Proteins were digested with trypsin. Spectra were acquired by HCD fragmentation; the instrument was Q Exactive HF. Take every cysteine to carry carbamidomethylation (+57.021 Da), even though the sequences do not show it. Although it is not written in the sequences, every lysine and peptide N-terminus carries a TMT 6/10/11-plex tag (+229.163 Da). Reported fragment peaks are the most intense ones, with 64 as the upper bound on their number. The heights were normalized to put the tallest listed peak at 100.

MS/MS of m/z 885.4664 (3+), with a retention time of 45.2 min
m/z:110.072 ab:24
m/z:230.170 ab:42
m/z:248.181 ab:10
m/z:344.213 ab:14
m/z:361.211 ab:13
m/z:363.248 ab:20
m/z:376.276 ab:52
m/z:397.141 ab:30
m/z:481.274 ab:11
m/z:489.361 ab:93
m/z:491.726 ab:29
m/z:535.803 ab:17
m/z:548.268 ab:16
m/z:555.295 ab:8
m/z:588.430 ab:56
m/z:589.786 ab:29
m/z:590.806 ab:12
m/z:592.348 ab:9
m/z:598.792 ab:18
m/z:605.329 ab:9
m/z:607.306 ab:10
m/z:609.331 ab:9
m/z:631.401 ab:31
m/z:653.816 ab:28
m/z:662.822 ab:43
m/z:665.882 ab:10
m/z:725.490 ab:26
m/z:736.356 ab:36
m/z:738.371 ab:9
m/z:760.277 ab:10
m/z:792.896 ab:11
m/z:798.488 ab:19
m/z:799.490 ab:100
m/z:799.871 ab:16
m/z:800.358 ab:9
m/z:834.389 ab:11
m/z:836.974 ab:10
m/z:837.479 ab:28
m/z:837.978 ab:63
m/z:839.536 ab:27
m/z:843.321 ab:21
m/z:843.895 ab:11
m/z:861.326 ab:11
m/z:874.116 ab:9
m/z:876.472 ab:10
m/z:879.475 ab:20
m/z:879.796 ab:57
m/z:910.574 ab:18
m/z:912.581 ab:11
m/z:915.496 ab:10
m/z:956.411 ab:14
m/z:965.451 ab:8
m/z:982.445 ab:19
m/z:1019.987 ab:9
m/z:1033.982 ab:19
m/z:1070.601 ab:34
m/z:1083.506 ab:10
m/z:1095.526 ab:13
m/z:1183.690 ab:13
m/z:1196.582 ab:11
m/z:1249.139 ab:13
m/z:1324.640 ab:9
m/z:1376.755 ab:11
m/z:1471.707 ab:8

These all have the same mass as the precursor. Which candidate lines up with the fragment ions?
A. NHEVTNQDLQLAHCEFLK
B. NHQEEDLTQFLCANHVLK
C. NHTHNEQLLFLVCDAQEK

B, which is NHQEEDLTQFLCANHVLK. Compare the matched b and y ions: 5 for A, 30 for B and 3 for C.

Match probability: 0.99
What each peak is:
- 376.276: y1
- 489.361: y2
- 588.430: y3
- 725.490: y4
- 363.248: y4 2+
- 839.536: y5
- 910.574: y6
- 1070.601: y7
- 535.803: y7 2+
- 1183.690: y8
- 592.348: y8 2+
- 665.882: y9 2+
- 836.974: y12 2+
- 344.213: b1
- 481.274: b2
- 609.331: b3
- 738.371: b4
- 982.445: b6
- 491.726: b6 2+
- 1095.526: b7
- 548.268: b7 2+
- 1196.582: b8
- 598.792: b8 2+
- 1324.640: b9
- 662.822: b9 2+
- 1471.707: b10
- 736.356: b10 2+
- 792.896: b11 2+
- 965.451: b14 2+
- 1033.982: b15 2+
- 589.786: b8-H2O 2+
- 653.816: b9-H2O 2+
- 879.796: parent-NH3 3+
- 110.072: H immonium
- 230.170: cleaved tag